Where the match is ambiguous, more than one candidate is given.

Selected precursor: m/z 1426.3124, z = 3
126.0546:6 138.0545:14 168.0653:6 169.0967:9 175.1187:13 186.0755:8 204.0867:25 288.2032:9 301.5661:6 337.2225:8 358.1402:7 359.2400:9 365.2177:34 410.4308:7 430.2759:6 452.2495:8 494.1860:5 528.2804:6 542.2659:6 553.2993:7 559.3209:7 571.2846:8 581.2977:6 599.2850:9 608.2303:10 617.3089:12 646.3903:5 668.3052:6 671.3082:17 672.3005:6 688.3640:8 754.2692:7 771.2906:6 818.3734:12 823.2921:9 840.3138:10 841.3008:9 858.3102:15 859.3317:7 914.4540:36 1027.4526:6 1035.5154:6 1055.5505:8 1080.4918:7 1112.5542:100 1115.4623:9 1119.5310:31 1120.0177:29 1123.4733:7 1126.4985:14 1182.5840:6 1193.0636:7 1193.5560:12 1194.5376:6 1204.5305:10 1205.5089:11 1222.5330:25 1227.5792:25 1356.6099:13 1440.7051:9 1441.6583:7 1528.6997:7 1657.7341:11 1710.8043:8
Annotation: 169.0967 [int(PA)], 175.1187 [y1+], 288.2032 [y2+], 359.2400 [y3+], 365.2177 [int(PPAV)], 430.2759 [y4+], 494.1860 [b4+], 542.2659 [int(PAIME)], 559.3209 [y5+], 608.2303 [b5+], 671.3082 [int(PAIMEE)], 688.3640 [y6+], 754.2692 [b6-NH3+], 771.2906 [b6+], 840.3138 [b7-H2O+], 841.3008 [b7-NH3+], 858.3102 [b7+], 914.4540 [y8+], 1112.5542 [y10+], 1119.5310 [y21++], 1123.4733 [b10+], 1193.0636 [y22++], 1193.5560 [y22++ iso1], 1194.5376 [a11+], 1204.5305 [b11-H2O+], 1205.5089 [b11-NH3+], 1222.5330 [b11+], 1227.5792 [y11+], 1356.6099 [y12+], 1657.7341 [y15+]
Leading candidate: YSQDNYSPPAVPAIMEEFPSGPEITEAEDPTPEEEAALR
Conf.: confident, 98%
Theoretical neutral mass: 4275.9318 Da
Precursor neutral mass: 4275.915 Da
Stretches of unproven order: Y1-D4, P8-A10, P12-E17, P19-I24, T25-A27, P30-T31, P32-E33

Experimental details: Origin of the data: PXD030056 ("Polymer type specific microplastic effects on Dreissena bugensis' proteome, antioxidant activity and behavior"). The sample was taken from Dreissena rostriformis bugensis. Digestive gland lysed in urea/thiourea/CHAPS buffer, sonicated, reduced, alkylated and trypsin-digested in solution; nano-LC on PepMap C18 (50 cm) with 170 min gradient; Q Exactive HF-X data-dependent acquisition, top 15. Sample conditions: material: digestive gland. The peptides come from proteins digested with trypsin. Acquisition instrument: Q Exactive HF-X.